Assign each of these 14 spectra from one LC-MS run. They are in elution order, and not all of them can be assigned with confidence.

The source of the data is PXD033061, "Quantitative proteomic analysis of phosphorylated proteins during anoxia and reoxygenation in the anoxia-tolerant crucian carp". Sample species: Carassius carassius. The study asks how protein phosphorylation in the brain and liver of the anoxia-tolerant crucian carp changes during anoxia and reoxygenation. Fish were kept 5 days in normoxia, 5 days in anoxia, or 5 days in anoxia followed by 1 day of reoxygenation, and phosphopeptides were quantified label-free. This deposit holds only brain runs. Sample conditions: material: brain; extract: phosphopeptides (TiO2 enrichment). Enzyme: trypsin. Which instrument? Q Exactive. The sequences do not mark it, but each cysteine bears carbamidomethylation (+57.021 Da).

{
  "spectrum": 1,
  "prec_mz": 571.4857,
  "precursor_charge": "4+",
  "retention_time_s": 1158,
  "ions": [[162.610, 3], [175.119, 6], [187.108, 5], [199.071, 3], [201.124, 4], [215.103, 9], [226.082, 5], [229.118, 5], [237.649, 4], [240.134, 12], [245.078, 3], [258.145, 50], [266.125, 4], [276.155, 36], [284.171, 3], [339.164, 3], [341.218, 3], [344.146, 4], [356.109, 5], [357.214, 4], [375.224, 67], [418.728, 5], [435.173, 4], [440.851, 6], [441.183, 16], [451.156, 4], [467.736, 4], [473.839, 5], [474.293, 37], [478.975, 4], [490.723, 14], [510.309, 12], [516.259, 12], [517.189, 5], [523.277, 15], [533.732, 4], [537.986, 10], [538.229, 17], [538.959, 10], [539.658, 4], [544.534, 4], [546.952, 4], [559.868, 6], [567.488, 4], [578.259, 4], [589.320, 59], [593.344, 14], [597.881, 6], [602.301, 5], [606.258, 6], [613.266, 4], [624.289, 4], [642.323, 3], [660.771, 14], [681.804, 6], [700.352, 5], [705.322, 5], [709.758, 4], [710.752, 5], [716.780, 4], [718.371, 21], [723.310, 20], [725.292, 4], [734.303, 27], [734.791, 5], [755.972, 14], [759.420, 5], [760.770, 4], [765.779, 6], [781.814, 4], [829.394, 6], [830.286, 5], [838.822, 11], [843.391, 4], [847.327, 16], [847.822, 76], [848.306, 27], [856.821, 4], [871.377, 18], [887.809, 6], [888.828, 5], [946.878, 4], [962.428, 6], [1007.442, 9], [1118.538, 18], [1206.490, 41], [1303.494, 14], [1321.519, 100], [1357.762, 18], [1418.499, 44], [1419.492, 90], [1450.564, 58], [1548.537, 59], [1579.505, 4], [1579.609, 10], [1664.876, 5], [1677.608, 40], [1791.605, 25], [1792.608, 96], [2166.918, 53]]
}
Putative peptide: QDLEHQHHS[Phospho]EDEEDVVEK
Confidence: 0.90
Monoisotopic mass: 2281.9125 Da | Bond coverage: 6 of 17 | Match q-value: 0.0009 | Source protein: Rho GTPase-activating protein 27-like (LOC113111973, A0A6P6QIM2) | Order not fixed by the main ion series: Q1-E10, D11-E12, E17-K18
Assignments: y2+ (276.155) | y3+ (375.224) | y4+ (474.293) | y4++ (237.649) | y5+ (589.320) | y6+ (718.371) | y8+ (962.428) | y2-H2O+ (258.145) | y3-H2O+ (357.214) | y6-H2O+ (700.352) | y7-H2O+ (829.394) | b2-H2O+ (226.082) | b3-H2O+ (339.164) | b5-NH3+ (606.258) | b6-NH3+ (734.303) | b7-NH3+ (871.377) | b8-H2O+ (1007.442) | b10-H2O+ (1303.494) | b11-H2O+ (1418.499) | b11-NH3+ (1419.492) | b11-H2O++ (709.758) | b12-NH3+ (1548.537) | b14-H2O+ (1791.605) | b14-NH3+ (1792.608) | internal DV-CO (187.108) | internal DL-CO (201.124) | internal DV (215.103) | internal DL (229.118) | internal ED (245.078) | internal HQ (266.125) | internal EDV (344.146)

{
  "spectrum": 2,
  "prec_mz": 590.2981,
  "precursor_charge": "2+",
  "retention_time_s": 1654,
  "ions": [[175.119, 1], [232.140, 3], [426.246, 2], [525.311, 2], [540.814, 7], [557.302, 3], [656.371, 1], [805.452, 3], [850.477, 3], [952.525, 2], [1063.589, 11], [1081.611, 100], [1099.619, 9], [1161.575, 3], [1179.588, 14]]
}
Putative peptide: RTVS[Phospho]VPVEGR
Confidence: 0.65
Other candidates: RT[Phospho]VSVPVEGR (0.20)
Assignments for the leading candidate: y1+ (175.119) | y2+ (232.140) | y5+ (557.302) | y6+ (656.371) | b4-H3PO4+ (426.246) | b5-H3PO4+ (525.311) | b8-H3PO4+ (850.477) | p+ (1179.588)

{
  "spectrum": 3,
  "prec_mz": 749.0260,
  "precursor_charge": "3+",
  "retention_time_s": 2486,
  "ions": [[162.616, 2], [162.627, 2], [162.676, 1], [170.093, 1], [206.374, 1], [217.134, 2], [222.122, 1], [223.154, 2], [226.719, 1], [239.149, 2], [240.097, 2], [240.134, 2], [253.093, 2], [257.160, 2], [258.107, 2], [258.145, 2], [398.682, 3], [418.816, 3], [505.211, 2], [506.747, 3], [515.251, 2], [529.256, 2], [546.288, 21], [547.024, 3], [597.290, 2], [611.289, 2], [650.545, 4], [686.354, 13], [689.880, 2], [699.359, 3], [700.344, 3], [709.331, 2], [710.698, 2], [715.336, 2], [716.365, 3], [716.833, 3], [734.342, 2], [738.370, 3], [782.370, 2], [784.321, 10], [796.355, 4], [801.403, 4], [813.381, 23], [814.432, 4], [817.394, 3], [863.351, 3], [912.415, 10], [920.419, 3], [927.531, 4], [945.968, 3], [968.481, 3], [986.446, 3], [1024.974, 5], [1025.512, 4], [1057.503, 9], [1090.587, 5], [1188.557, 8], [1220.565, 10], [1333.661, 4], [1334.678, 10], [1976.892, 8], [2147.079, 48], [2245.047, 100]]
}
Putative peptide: KQEQANNPFYIKAS[Phospho]PSSQK
Confidence: 0.90
Monoisotopic mass: 2244.0576 Da | Bond coverage: 7 of 18 | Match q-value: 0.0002 | Order not fixed by the main ion series: K1-Q2, E3-N7, P8-F9, A13-S14, P15-K19
Assignments: y5+ (546.288) | y7+ (784.321) | y8+ (912.415) | y9+ (1025.512) | y10+ (1188.557) | b2+ (257.160) | b7+ (813.381) | b9+ (1057.503) | b9++ (529.256) | b10+ (1220.565) | b11+ (1333.661) | y2-NH3+ (258.145) | y7-H3PO4+ (686.354) | y8-H3PO4+ (814.432) | y9-H3PO4+ (927.531) | y10-H3PO4+ (1090.587) | y17-H3PO4++ (945.968) | y17-NH3++ (986.446) | b2-H2O+ (239.149) | b2-NH3+ (240.134) | b7-NH3+ (796.355) | b7-NH3++ (398.682) | b14-H3PO4++ (801.403) | p-H3PO4+++ (716.365) | p+ (2245.047)

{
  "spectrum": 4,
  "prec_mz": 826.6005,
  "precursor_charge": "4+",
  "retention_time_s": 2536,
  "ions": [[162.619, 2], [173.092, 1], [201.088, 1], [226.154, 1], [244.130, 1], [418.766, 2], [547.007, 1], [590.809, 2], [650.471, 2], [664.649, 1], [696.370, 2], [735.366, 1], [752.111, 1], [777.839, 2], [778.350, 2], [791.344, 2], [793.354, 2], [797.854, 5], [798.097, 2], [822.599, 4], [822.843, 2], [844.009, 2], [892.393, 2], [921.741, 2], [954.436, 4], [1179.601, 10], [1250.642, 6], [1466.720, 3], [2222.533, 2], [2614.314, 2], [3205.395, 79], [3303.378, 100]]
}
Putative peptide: AEDKS[Phospho]DEASGPEHTTSDSEAPKEESSFSLR
Confidence: 0.15
Other candidates: AEDKSDEASGPEHTTS[Phospho]DSEAPKEESSFSLR (0.15); AEDKSDEAS[Phospho]GPEHTTSDSEAPKEESSFSLR (0.10); AEDKSDEASGPEHT[Phospho]TSDSEAPKEESSFSLR (0.10); other (0.50)
Assignments for the leading candidate: y6+ (696.370) | y10+ (1179.601) | y11+ (1250.642) | y13+ (1466.720) | y22+++ (793.354) | b2+ (201.088) | a2+ (173.092) | p+ (3303.378)

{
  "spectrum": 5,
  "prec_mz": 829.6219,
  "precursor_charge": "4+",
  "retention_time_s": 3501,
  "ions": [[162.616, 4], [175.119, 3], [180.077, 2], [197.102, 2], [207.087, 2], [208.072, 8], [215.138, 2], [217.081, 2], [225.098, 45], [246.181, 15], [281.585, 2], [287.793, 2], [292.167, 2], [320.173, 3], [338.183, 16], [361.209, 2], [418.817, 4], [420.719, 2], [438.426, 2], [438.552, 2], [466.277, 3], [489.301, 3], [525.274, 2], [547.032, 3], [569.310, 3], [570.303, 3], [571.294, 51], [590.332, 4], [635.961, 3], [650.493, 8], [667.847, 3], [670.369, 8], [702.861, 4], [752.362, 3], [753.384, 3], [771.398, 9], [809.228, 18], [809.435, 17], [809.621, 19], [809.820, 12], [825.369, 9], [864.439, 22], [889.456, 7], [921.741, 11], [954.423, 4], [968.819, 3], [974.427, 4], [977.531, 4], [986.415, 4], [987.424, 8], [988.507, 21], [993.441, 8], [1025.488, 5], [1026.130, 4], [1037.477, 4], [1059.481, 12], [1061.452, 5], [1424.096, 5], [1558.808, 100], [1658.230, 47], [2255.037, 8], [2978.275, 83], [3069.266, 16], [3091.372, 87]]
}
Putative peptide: SHITDSSGFEHSSSEGRDEFVENYEKDVK
Confidence: 0.90
Monoisotopic mass: 3314.4600 Da | Bond coverage: 7 of 28 | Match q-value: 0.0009 | Source protein: LOW QUALITY PROTEIN: microtubule-associated protein 1A-like (LOC113106275, A0A6P6PRR7) | Order not fixed by the main ion series: S1-H2, T4-E10, S12-E25, V28-K29
Assignments: y2+ (246.181) | y3+ (361.209) | y4+ (489.301) | y18++ (1059.481) | y19+ (2255.037) | y26+ (2978.275) | y26+++ (993.441) | y27+ (3091.372) | b2+ (225.098) | b3+ (338.183) | b10+ (1061.452) | b2-H2O+ (207.087) | b3-H2O+ (320.173) | a2+ (197.102) | p-NH3++++ (825.369) | p++ (1658.230)

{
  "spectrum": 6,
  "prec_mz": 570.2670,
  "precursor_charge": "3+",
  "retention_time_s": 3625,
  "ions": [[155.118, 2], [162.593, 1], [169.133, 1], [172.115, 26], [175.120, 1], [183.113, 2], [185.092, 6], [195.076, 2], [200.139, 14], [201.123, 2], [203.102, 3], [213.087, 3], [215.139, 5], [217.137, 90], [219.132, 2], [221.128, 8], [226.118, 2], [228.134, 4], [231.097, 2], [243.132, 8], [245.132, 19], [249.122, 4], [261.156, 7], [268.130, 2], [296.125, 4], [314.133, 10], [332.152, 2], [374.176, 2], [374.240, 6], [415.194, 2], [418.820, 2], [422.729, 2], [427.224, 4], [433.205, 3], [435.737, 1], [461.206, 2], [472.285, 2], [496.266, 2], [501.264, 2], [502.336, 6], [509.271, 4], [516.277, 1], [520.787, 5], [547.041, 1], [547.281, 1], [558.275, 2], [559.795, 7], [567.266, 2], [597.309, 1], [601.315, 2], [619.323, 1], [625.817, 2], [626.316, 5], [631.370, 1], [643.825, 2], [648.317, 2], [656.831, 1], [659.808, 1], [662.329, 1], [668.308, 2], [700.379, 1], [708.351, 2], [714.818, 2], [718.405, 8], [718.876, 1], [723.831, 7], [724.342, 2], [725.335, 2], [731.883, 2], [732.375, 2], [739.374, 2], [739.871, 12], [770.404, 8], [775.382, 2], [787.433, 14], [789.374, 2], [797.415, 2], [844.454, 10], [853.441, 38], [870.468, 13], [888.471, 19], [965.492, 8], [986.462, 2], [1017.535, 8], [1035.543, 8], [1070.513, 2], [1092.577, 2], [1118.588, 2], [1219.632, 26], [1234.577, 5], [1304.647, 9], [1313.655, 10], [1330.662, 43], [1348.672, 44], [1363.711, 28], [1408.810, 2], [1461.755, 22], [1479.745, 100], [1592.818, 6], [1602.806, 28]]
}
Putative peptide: MLETTFTS[Phospho]SEKLNK
Confidence: 0.80
Other candidates: MLETTFT[Phospho]SSEKLNK (0.15)
Source protein: LOW QUALITY PROTEIN: protein bassoon (bsnb, A0A6P6QFA5)
Assignments for the leading candidate: y2+ (261.156) | y3+ (374.240) | y4+ (502.336) | y5+ (631.370) | y6+ (718.405) | y8+ (986.462) | y9++ (567.266) | y10+ (1234.577) | y11++ (668.308) | y13++ (789.374) | b2+ (245.132) | b3+ (374.176) | y7-H3PO4+ (787.433) | y8-H3PO4+ (888.471) | y9-H3PO4+ (1035.543) | y11-H3PO4++ (619.323) | y11-NH3++ (659.808) | y12-H2O++ (723.831) | y13-H3PO4+ (1479.745) | a2+ (217.137)

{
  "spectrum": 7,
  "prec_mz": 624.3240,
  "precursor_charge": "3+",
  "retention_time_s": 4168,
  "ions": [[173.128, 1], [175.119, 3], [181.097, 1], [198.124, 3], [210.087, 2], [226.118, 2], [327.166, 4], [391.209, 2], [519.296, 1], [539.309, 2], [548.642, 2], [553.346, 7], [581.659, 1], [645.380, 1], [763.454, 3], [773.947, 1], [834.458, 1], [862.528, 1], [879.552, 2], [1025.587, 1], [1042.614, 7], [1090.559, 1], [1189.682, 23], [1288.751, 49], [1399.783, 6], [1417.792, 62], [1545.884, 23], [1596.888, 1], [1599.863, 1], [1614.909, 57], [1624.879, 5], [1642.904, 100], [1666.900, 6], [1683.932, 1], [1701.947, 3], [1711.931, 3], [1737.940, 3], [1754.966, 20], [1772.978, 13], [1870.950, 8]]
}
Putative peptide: AS[Phospho]SKEVFYVARPPLAR
Confidence: 0.75
Other candidates: ASS[Phospho]KEVFYVARPPLAR (0.25)
Source protein: Ras/Rap GTPase-activating protein SynGAP-like isoform X1 (LOC113059259, A0A6P6LFQ3)
Assignments for the leading candidate: y1+ (175.119) | y5+ (553.346) | y8+ (879.552) | y9+ (1042.614) | y10+ (1189.682) | y11+ (1288.751) | y12+ (1417.792) | y13+ (1545.884) | y7-NH3+ (763.454) | y8-NH3+ (862.528) | y9-NH3+ (1025.587) | y12-H2O+ (1399.783) | y14-H2O+ (1614.909) | y15-H3PO4+ (1701.947) | p+ (1870.950)

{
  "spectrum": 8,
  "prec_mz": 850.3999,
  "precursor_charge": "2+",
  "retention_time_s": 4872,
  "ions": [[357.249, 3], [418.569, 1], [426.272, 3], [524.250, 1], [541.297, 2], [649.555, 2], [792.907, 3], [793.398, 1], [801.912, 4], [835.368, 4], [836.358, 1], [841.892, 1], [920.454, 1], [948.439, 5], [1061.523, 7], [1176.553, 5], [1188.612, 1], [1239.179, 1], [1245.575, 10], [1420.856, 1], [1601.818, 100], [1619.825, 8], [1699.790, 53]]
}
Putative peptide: RQEYEEILDS[Phospho]PIK
Confidence: 0.99
Monoisotopic mass: 1698.7866 Da | Bond coverage: 5 of 12 | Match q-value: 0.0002 | Order not fixed by the main ion series: R1-E6, P11-K13
Assignments: y3+ (357.249) | y4+ (524.250) | b6+ (835.368) | b7+ (948.439) | b8+ (1061.523) | b9+ (1176.553) | y4-H3PO4+ (426.272) | y5-H3PO4+ (541.297) | y10-H3PO4+ (1188.612) | b10-H3PO4+ (1245.575) | p-NH3++ (841.892) | p+ (1699.790)

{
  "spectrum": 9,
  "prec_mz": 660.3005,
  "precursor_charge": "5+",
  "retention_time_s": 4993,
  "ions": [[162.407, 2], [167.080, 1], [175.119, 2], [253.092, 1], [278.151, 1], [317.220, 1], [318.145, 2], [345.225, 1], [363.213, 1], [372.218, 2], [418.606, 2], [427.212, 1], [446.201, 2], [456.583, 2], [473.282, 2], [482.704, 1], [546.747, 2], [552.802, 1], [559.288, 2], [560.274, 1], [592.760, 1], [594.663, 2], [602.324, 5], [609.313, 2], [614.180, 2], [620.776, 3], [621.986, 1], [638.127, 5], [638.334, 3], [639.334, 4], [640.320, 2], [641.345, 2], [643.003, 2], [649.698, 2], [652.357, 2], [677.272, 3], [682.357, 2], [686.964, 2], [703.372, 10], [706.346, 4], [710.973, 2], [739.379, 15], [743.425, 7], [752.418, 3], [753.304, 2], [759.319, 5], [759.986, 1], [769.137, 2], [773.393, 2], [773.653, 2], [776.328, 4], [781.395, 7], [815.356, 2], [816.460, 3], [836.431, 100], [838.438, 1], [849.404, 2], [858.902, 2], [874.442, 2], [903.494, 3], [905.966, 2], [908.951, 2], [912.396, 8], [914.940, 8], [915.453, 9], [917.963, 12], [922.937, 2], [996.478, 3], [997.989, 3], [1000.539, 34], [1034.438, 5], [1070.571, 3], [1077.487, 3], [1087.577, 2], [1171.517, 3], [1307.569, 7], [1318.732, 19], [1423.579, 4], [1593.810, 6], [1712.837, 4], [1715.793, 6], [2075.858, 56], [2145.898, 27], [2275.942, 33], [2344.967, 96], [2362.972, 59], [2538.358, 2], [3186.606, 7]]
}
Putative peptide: EFRDDELEHHDTGLEHDAESVPGYQLMK
Confidence: 0.90
Monoisotopic mass: 3296.4680 Da | Bond coverage: 10 of 27 | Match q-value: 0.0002 | Source protein: 5-demethoxyubiquinone hydroxylase, mitochondrial (LOC113047060, A0A6P6JWC7) | Order not fixed by the main ion series: E1-E8, H9-D11, T12-E15, H16-D17, A18-E19, Y24-L26, M27-K28
Assignments: y2+ (278.151) | y5+ (682.357) | y6+ (739.379) | y7+ (836.431) | b8+ (1034.438) | b11+ (1423.579) | b15++ (912.396) | b17+ (2075.858) | b19+ (2275.942) | b19+++ (759.319) | b20+ (2362.972) | b20-H2O+ (2344.967) | internal HD (253.092) | internal PGY (318.145) | internal PGYQ (446.201) | internal PGYQL (559.288)

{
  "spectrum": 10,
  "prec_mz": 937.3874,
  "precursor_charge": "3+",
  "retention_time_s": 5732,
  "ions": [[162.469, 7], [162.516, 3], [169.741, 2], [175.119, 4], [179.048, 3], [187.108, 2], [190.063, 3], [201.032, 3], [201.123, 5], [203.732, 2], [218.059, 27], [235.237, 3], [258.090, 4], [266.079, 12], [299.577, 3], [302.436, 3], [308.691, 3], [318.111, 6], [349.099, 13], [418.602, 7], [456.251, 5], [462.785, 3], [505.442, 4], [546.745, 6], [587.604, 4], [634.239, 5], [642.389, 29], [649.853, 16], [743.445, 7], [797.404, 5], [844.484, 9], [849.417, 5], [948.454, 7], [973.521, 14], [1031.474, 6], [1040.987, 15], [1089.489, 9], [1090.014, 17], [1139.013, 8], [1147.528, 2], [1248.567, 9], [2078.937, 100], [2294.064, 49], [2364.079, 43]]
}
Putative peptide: GCMADVDS[Phospho]GDEYSQELETTPLKER
Confidence: 0.80
Other candidates: GCMADVDSGDEYS[Phospho]QELETTPLKER (0.05); other (0.15)
Source protein: Cationic amino acid transporter 3-like (LOC113057945, A0A6P6L9Z8)
Assignments for the leading candidate: y1+ (175.119) | y5+ (642.389) | y6+ (743.445) | y7+ (844.484) | y8+ (973.521) | y13++ (797.404) | y17++ (1031.474) | b2+ (218.059) | b3+ (349.099) | b6+ (634.239) | y18-H3PO4+ (2078.937) | y21-H3PO4+ (2364.079) | a2+ (190.063) | internal MAD (318.111)

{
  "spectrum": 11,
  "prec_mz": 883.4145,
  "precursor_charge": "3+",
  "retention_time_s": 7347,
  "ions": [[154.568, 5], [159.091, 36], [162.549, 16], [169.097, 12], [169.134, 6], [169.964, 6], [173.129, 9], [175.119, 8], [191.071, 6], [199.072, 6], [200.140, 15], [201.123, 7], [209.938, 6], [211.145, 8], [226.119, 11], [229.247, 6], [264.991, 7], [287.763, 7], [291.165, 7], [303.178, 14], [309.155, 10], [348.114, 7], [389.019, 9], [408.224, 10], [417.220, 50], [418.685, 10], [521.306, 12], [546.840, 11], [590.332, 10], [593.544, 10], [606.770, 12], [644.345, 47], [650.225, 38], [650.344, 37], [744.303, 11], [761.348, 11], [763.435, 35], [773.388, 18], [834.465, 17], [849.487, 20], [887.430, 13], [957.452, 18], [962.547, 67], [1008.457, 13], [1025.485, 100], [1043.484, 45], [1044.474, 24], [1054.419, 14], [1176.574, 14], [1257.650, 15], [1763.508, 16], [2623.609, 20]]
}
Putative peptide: AKPPNVLEIAQCWSS[Phospho]NENLNQR
Confidence: 0.85
Other candidates: AKPPNVLEIAQCWS[Phospho]SNENLNQR (0.10)
Monoisotopic mass: 2647.2214 Da | Bond coverage: 10 of 21 | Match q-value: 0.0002 | Source protein: Rho GTPase-activating protein 12b isoform X2 (arhgap12b, A0A6P6QFQ5) | Order not fixed by the main ion series: A1-K2, P3-E8, I9-Q11, C12-S14, N18-L19
Assignments for the leading candidate: y1+ (175.119) | y2+ (303.178) | y3+ (417.220) | y5+ (644.345) | y6+ (773.388) | y7+ (887.430) | y8+ (1054.419) | y11++ (744.303) | b2+ (200.140) | b8+ (849.487) | y9-H3PO4+ (1043.484) | b6-NH3+ (590.332) | internal PPN (309.155) | internal PPNV (408.224) | internal PPNVL (521.306) | imm(W) (159.091)

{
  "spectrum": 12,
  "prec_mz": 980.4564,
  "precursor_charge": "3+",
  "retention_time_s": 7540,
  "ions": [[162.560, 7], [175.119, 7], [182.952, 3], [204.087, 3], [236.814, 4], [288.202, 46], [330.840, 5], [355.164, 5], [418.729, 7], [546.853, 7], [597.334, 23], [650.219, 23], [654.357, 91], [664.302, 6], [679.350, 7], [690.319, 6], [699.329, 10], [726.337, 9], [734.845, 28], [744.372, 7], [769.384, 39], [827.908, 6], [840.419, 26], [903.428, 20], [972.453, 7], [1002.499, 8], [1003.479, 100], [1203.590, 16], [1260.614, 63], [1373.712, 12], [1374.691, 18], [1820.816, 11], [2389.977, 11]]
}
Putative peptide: KAPT[Phospho]PTQVS[Phospho]PQEAAIGSIYADGPPDIR
Confidence: 0.75
Other candidates: KAPTPT[Phospho]QVS[Phospho]PQEAAIGSIYADGPPDIR (0.20)
Source protein: Tensin-1-like isoform X1 (LOC113050734, A0A6P6KCV3)
Assignments for the leading candidate: y1+ (175.119) | y2+ (288.202) | y5+ (597.334) | y6+ (654.357) | y7+ (769.384) | y8+ (840.419) | y9+ (1003.479) | y11+ (1203.590) | y12+ (1260.614) | y13+ (1373.712) | b8+ (903.428) | b9-H3PO4+ (972.453) | b13-H3PO4++ (699.329) | b14-H3PO4++ (734.845)

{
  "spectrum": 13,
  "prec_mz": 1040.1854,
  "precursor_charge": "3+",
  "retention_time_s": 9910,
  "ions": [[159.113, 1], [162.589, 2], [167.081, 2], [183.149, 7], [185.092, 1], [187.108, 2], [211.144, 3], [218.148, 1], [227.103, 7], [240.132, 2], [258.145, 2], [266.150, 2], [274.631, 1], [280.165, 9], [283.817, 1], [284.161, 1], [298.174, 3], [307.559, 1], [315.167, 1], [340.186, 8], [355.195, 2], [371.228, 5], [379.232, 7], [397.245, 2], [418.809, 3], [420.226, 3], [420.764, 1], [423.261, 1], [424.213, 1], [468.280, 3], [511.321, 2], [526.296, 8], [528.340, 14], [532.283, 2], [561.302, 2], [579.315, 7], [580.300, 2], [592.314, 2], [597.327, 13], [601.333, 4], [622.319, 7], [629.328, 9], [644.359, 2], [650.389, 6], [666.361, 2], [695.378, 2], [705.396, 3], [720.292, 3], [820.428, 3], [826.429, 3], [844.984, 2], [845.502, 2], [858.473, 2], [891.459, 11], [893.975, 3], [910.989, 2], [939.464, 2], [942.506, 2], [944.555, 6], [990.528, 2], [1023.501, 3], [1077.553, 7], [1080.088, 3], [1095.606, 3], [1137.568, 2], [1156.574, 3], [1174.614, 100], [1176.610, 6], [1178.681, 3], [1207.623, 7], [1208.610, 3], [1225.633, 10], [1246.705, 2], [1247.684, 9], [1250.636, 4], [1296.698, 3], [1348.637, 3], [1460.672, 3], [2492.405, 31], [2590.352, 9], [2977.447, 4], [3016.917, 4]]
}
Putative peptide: EKPEIPPYTGLPS[Phospho]LDNIPSVADLTAAMAK
Confidence: 0.98
Monoisotopic mass: 3117.5345 Da | Bond coverage: 14 of 28 | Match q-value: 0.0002 | Source protein: Epsin-1 isoform X1 (epn1b, A0A6P6RJK0) | Order not fixed by the main ion series: E1-K2, E4-I5, P6-L11, P12-N16, T24-A25, A26-M27, A28-K29
Assignments: y2+ (218.148) | y4+ (420.226) | y6+ (592.314) | y7+ (705.396) | y8+ (820.428) | y9+ (891.459) | y10+ (990.528) | y11+ (1077.553) | y12+ (1174.614) | y13++ (644.359) | b2+ (258.145) | b3+ (355.195) | b5+ (597.327) | b11+ (1225.633) | y20-H2O++ (1023.501) | b2-H2O+ (240.132) | b5-H2O+ (579.315) | b5-NH3+ (580.300) | b11-H2O+ (1207.623) | b11-NH3+ (1208.610) | internal SV-CO (159.113) | internal PS-H2O (167.081) | internal IP-CO (183.149) | internal PS (185.092) | internal SV (187.108) | internal IP (211.144) | internal PE (227.103) | internal PSV-H2O (266.150) | internal IPS-H2O (280.165) | internal PSV (284.161) | internal IPS (298.174) | internal PEI (340.186) | internal IPSV (397.245) | internal KPEI (468.280) | internal PPYTGL (629.328) | internal PS[Phospho]LDNI (720.292)

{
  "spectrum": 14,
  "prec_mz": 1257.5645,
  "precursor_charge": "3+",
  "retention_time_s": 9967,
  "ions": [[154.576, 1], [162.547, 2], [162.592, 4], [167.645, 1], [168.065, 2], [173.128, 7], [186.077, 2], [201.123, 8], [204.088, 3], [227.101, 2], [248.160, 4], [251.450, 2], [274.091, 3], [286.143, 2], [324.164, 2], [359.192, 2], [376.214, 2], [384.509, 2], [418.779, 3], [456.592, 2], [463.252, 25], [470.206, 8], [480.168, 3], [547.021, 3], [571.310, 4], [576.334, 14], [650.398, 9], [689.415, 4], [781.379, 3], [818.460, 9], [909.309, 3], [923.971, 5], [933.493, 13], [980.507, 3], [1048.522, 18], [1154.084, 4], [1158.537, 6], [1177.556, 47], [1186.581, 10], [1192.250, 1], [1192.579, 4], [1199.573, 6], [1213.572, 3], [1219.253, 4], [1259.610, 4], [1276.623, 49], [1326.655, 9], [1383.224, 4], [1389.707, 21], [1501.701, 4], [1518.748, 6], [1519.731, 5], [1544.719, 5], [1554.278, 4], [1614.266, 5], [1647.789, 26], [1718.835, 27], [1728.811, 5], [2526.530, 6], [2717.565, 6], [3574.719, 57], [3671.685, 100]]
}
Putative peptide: SLMS[Phospho]S[Phospho]PEDLTKDFEALKAEEIVEDDEILSQTK
Confidence: 0.60
Other candidates: SLMSS[Phospho]PEDLT[Phospho]KDFEALKAEEIVEDDEILSQTK (0.20); SLMS[Phospho]SPEDLT[Phospho]KDFEALKAEEIVEDDEILSQTK (0.15)
Source protein: Microtubule-associated protein 1B (LOC113076140, A0A6P6N644)
Assignments for the leading candidate: y2+ (248.160) | y3+ (376.214) | y4+ (463.252) | y5+ (576.334) | y6+ (689.415) | y7+ (818.460) | y8+ (933.493) | y9+ (1048.522) | y10+ (1177.556) | y11+ (1276.623) | y12+ (1389.707) | y13+ (1518.748) | y14+ (1647.789) | y15+ (1718.835) | y16++ (923.971) | y17++ (980.507) | y20++ (1154.084) | b2+ (201.123) | y3-NH3+ (359.192) | y11-NH3+ (1259.610) | b8-H3PO4+ (909.309) | a2+ (173.128) | internal PE (227.101)